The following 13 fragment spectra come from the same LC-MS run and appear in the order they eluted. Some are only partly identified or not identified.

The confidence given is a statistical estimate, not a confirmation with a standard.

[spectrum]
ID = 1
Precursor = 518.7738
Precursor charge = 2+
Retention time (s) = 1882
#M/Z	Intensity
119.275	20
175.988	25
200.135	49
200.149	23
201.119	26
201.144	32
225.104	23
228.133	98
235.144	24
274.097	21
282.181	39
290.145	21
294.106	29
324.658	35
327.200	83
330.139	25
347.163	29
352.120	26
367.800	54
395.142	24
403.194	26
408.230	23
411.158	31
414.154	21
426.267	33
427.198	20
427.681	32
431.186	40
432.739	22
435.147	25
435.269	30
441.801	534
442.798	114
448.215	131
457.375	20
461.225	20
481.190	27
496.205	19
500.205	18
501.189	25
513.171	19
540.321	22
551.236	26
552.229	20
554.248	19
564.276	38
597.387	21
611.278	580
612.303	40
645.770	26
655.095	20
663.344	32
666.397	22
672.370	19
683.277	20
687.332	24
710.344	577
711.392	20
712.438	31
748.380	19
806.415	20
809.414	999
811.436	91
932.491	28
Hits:
1) [+57.0215]-GIVVYTGDR, 0.70
2) another sequence or form, 0.30
Annotation: y(2) at 290.145, y(3) at 347.163, y(4) at 448.215, y(5) at 611.278, y(6) at 710.344, y(7) at 809.414, b(2) at 228.133, b(3) at 327.200, b(4) at 426.267, y(3)-NH3 at 330.139, y(4)-NH3 at 431.186, b(6)-H2O at 672.370

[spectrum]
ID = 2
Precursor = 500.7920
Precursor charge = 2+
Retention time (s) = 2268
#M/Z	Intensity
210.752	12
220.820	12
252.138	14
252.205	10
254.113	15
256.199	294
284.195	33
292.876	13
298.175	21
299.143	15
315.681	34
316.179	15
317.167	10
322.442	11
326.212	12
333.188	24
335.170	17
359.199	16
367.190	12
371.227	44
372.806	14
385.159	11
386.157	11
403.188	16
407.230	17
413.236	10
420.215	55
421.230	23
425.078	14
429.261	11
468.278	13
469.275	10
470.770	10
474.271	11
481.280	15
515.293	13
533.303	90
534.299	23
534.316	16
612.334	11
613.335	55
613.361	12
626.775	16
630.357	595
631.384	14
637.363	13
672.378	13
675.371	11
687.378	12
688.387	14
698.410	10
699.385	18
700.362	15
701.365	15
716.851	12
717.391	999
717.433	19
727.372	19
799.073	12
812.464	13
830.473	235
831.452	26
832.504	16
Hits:
1) [+57.0215]-LLSPLSSAR, 0.90
Bond coverage: 6 of 8
From protein: Isoform 2 of Ribonucleoprotein PTB-binding 1 (RAVER1, Q8IY67-2)
Position in protein: 565-573
Annotation: y(3) at 333.188, y(4) at 420.215, y(5) at 533.303, y(6) at 630.357, y(6)^2 at 315.681, y(7) at 717.391, y(7)^2 at 359.199, y(8) at 830.473, b(2) at 284.195, b(3) at 371.227, b(4) at 468.278, y(4)-NH3 at 403.188, y(5)-H2O at 515.293, y(6)-H2O at 612.334, y(6)-NH3 at 613.335, y(7)-H2O at 699.385, y(7)-NH3 at 700.362, y(8)-H2O at 812.464, y(8)-NH3^2 at 407.230, a(2) at 256.199, internal LSP at 298.175

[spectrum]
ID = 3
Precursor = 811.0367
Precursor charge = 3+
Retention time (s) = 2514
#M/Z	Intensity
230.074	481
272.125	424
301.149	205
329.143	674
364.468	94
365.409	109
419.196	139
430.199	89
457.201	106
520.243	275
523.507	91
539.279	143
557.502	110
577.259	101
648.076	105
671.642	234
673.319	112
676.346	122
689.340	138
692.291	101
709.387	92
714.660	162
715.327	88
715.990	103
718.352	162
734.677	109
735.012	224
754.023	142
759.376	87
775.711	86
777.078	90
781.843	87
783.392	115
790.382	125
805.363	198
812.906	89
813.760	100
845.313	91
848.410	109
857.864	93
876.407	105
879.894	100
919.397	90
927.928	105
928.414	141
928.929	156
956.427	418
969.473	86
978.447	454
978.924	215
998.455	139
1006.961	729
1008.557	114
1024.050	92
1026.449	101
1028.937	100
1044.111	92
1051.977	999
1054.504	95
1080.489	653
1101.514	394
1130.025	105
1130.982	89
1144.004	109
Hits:
1) [+57.0215]-GDVFTC[+57.0215]SVMHEALHNHYTQK, 0.25
2) GDVFTC[+57.0215]SVM[+57.0215]HEALHNHYTQK, 0.15
3) another sequence or form, 0.60
Too few site-determining ions to place the modification firmly.
Annotation (top candidate): y(4) at 539.279, y(5) at 676.346, y(6) at 790.382, y(11)^2 at 689.340, y(15)^2 at 927.928, y(16)^2 at 978.447, y(17)^2 at 1051.977, y(18)^2 at 1101.514, y(18)^3 at 734.677, b(2) at 230.074, b(3) at 329.143, b(5) at 577.259, y(15)-NH3^2 at 919.397, a(3) at 301.149, precursor-NH3^3 at 805.363, y(18)^3 13C at 735.012

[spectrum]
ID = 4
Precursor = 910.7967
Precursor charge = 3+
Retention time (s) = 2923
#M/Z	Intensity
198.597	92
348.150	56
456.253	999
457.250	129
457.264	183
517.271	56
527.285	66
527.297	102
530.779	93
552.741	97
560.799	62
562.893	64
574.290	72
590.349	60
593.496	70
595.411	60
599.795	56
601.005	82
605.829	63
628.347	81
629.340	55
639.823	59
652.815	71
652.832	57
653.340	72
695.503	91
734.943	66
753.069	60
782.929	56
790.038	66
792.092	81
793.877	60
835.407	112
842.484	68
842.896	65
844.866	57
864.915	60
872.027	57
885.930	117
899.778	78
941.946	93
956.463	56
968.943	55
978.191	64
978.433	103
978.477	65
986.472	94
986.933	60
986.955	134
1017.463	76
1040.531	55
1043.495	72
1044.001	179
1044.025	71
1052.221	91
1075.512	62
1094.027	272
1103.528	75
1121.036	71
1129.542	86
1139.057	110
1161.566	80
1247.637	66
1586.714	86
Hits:
1) [+57.0215]-PAHLLQDDISSSYTTTTTITAPPSR, 0.20
2) PAH[+57.0215]LLQDDISSSYTTTTTITAPPSR, 0.15
3) another sequence or form, 0.65
Too few site-determining ions to place the modification firmly.
Annotation (top candidate): y(4) at 456.253, y(5) at 527.297, y(6) at 628.347, y(8) at 842.484, b(9)^2 at 530.779, b(10)^2 at 574.290, b(12)-NH3^2 at 652.815, b(15)-NH3^2 at 835.407, b(16)-NH3^2 at 885.930, b(18)-H2O^2 at 986.472, b(18)-NH3^2 at 986.955, b(19)-NH3^2 at 1043.495, b(20)-NH3^2 at 1094.027, b(21)-NH3^2 at 1129.542

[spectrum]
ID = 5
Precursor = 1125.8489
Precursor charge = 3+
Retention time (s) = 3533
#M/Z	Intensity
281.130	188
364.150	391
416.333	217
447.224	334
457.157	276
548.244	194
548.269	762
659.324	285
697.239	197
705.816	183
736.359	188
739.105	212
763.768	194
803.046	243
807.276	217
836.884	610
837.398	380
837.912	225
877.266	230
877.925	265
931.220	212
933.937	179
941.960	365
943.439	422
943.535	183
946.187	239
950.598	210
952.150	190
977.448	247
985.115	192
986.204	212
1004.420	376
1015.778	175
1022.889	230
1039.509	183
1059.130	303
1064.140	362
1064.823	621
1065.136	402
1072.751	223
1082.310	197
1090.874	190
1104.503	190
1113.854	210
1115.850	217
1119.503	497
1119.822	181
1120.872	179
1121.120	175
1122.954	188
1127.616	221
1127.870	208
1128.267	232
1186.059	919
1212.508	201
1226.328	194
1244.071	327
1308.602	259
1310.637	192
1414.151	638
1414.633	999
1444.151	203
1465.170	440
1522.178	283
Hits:
1) AIFDTPDEDPNYNPLPEERPGGFAWGEGQR isolated at M+1, 0.30
2) AIFDTPDEDPNYN[+0.9840]PLPEERPGGFAWGEGQR, 0.15
3) AIFDTPDEDPN[+0.9840]YNPLPEERPGGFAWGEGQR, 0.05
4) another sequence or form, 0.50
Annotation (top candidate): y(12)^2 at 659.324, y(15)^2 at 836.884, y(17)^2 at 941.960, y(21)^2 at 1186.059, y(25)^2 at 1414.151, y(27)^2 at 1522.178, y(28)^3 at 1064.140, b(4) at 447.224, b(5) at 548.269, b(9) at 1004.420, precursor-H2O^3 at 1119.503, internal FDT at 364.150, internal PDED at 457.157

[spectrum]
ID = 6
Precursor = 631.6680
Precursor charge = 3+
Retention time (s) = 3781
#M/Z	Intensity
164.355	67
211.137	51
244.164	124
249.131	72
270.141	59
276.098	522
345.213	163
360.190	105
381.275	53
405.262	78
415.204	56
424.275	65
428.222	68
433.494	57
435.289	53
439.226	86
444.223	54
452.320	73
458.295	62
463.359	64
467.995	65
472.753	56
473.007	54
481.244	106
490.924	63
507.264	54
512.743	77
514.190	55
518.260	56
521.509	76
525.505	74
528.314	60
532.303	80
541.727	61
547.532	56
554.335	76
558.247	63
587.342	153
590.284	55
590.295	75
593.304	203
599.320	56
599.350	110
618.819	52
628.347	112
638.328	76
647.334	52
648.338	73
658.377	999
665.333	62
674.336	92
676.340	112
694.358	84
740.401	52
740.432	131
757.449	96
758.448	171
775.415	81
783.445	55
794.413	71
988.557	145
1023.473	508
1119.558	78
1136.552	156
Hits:
1) [+57.0215]-GLEHVTVDDLVAEITPK, 0.45
2) GLEH[+57.0215]VTVDDLVAEITPK, 0.20
3) another sequence or form, 0.35
Too few site-determining ions to place the modification firmly.
Annotation (top candidate): y(2) at 244.164, y(3) at 345.213, y(4) at 458.295, y(5) at 587.342, y(6) at 658.377, y(7) at 757.449, b(5) at 593.304, b(6) at 694.358, b(9) at 1023.473, b(10) at 1136.552, y(7)-NH3 at 740.432, b(6)-H2O at 676.340, b(7)-H2O at 775.415

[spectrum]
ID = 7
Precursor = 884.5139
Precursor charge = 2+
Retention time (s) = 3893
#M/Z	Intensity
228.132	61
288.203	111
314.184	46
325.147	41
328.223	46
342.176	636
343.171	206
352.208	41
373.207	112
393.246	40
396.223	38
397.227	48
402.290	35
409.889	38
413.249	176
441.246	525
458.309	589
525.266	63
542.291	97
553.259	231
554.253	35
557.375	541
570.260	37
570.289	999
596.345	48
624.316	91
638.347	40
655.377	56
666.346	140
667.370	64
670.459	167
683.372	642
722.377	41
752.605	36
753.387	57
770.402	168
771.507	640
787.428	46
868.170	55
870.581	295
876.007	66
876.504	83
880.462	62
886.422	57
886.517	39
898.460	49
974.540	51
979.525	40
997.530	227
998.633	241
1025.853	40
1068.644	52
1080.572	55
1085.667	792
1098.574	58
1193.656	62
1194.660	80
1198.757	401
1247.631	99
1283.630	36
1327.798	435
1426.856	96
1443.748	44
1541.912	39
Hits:
1) [+57.0215]-IGNVEISQVTIVGIIR, 0.70
2) another sequence or form, 0.30
Annotation: y(2) at 288.203, y(4) at 458.309, y(5) at 557.375, y(6) at 670.459, y(7) at 771.507, y(8) at 870.581, y(9) at 998.633, y(10) at 1085.667, y(11) at 1198.757, y(12) at 1327.798, y(13) at 1426.856, b(2) at 228.132, b(3) at 342.176, b(4) at 441.246, b(5) at 570.289, b(6) at 683.372, b(7) at 770.402, b(8) at 898.460, b(9) at 997.530, b(10) at 1098.574, y(10)-NH3 at 1068.644, b(3)-NH3 at 325.147, b(5)-NH3 at 553.259, b(6)-NH3 at 666.346, b(8)-H2O at 880.462, b(9)-H2O at 979.525, b(10)-H2O at 1080.572, b(11)-H2O at 1193.656, a(3) at 314.184, a(4) at 413.249, a(5) at 542.291, a(6) at 655.377, precursor-NH3^2 at 876.007, precursor-NH3^2 13C at 876.504, b(11)-H2O 13C at 1194.660

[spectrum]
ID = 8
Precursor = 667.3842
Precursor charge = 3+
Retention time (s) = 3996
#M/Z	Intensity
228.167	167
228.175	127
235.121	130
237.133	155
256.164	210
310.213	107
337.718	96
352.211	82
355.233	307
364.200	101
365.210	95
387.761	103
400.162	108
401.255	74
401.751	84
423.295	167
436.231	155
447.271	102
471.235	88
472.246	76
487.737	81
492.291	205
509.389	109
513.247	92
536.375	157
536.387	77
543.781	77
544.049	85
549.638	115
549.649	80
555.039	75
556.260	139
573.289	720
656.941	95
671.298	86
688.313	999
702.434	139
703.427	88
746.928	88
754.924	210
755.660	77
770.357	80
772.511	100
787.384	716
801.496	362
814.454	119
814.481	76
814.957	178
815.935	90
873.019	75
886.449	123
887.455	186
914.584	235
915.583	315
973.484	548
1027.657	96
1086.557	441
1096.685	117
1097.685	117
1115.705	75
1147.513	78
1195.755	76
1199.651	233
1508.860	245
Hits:
1) [+57.0215]-VVVHPLVLLSVVDHFNR, 0.65
2) another sequence or form, 0.35
Annotation: y(3) at 436.231, y(4) at 573.289, y(5) at 688.313, y(6) at 787.384, y(7) at 886.449, y(8) at 973.484, y(9) at 1086.557, y(9)^2 at 543.781, y(10) at 1199.651, y(13) at 1508.860, y(13)^2 at 754.924, b(2) at 256.164, b(3) at 355.233, b(4) at 492.291, b(6) at 702.434, b(7) at 801.496, b(7)^2 at 401.255, b(8) at 914.584, b(9) at 1027.657, y(4)-NH3 at 556.260, y(5)-NH3 at 671.298, y(6)-NH3 at 770.357, y(14)-H2O^2 at 814.454, y(14)-NH3^2 at 814.957, b(10)-H2O at 1096.685, b(11)-H2O at 1195.755, a(2) at 228.167, internal VH at 237.133, internal PLV at 310.213, internal DHF at 400.162, internal PLVL at 423.295, internal VHPL at 447.271, b(10)-H2O 13C at 1097.685

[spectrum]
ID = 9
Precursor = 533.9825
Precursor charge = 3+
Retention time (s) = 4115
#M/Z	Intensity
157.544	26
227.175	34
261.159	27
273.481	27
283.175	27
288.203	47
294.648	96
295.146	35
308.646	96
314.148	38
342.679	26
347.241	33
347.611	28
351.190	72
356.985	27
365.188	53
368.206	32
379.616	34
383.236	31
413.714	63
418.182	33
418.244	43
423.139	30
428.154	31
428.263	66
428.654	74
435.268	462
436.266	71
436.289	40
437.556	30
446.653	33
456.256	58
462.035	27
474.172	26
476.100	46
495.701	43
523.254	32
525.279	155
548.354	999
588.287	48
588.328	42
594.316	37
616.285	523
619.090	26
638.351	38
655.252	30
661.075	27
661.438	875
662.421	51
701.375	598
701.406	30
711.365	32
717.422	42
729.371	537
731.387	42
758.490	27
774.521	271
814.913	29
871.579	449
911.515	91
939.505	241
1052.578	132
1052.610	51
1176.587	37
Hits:
1) [+57.0215]-LREC[+57.0215]LPLIIFLR, 0.70
2) another sequence or form, 0.30
Annotation: y(2) at 288.203, y(3) at 435.268, y(4) at 548.354, y(5) at 661.438, y(6) at 774.521, y(7) at 871.579, y(7)^2 at 436.289, b(3) at 456.256, b(4) at 616.285, b(4)^2 at 308.646, b(5) at 729.371, b(5)^2 at 365.188, b(6)^2 at 413.714, b(7) at 939.505, b(8) at 1052.578, y(3)-NH3 at 418.244, b(5)-H2O at 711.365, a(3) at 428.263, a(4) at 588.287, a(5) at 701.375, a(7) at 911.515, internal LI at 227.175, internal IF at 261.159

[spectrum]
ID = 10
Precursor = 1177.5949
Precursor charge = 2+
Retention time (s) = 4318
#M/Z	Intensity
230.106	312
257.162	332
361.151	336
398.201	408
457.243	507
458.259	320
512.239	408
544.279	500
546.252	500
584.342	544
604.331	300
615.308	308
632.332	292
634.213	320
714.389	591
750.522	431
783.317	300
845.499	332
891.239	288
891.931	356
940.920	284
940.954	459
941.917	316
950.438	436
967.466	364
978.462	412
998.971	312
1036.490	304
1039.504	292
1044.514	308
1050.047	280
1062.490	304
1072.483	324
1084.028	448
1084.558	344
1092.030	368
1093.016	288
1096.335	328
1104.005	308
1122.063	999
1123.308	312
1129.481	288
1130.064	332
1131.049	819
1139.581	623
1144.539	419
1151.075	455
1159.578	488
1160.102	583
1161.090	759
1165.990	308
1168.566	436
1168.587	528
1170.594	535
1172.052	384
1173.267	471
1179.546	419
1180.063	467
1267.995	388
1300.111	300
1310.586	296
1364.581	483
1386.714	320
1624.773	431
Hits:
1) FSGNLLVSLLGTW[+31.9898]SDTSSGGPAR, 0.30
2) YGPLSEPGSARAYSNSIVRSSR, 0.20
3) another sequence or form, 0.50
Another sequence also explains some of the peaks.
Annotation (top candidate): y(5) at 457.243, y(6) at 544.279, y(13) at 1310.586, b(6) at 632.332, b(6)-NH3 at 615.308, b(7)-NH3 at 714.389, precursor-H2O^2 at 1168.587

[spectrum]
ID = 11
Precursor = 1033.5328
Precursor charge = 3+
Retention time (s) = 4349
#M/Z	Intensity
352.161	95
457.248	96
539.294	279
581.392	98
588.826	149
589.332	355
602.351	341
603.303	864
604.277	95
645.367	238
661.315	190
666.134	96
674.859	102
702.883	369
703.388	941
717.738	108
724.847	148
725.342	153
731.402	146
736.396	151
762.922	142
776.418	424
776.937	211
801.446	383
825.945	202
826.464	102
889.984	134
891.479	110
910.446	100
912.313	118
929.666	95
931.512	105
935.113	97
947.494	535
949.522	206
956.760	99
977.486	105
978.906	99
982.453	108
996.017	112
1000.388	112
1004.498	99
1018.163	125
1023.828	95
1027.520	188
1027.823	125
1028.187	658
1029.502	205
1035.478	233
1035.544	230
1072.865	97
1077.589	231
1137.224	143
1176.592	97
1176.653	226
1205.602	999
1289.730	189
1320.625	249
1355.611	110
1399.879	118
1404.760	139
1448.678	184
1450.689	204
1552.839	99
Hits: unidentified

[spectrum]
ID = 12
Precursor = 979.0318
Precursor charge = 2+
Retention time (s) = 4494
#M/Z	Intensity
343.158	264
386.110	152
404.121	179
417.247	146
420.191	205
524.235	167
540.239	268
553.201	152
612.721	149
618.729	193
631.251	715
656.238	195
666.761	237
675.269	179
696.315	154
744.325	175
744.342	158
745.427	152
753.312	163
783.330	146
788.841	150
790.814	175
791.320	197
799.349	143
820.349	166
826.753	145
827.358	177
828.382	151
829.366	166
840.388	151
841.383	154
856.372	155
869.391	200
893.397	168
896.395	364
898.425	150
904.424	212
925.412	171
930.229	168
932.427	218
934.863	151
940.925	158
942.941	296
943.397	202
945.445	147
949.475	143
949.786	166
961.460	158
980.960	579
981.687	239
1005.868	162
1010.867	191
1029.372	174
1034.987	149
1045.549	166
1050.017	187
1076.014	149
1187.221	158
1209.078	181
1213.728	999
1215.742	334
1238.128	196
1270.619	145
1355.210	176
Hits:
1) [+57.0215]-GIDQC[+57.0215]IPLFVQLVLER, 0.35
2) another sequence or form, 0.65
Annotation: y(3) at 417.247, y(10) at 1213.728, b(3) at 343.158, b(5) at 631.251, b(6) at 744.342, b(7) at 841.383

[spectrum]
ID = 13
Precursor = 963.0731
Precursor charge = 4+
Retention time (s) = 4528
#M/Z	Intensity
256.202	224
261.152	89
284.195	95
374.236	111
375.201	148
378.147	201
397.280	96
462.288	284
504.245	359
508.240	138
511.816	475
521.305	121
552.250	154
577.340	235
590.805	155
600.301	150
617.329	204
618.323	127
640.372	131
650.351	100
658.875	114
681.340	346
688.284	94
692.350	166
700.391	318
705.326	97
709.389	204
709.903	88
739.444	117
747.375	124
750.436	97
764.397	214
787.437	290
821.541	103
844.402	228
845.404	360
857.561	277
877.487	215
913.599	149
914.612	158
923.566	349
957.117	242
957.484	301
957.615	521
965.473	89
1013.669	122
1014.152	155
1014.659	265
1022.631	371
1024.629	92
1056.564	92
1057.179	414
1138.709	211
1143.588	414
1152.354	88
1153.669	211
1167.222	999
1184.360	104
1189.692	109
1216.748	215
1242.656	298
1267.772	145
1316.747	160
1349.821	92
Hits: unidentified

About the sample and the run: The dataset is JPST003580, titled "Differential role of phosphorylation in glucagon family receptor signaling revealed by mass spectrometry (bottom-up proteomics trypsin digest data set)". Species of origin: Homo sapiens. Sample details: strain: FreeStyle 293-F; material: cells; treatment: GIP (1-42); dose: 1 µM; time: 10 min. The proteins were cleaved with trypsin.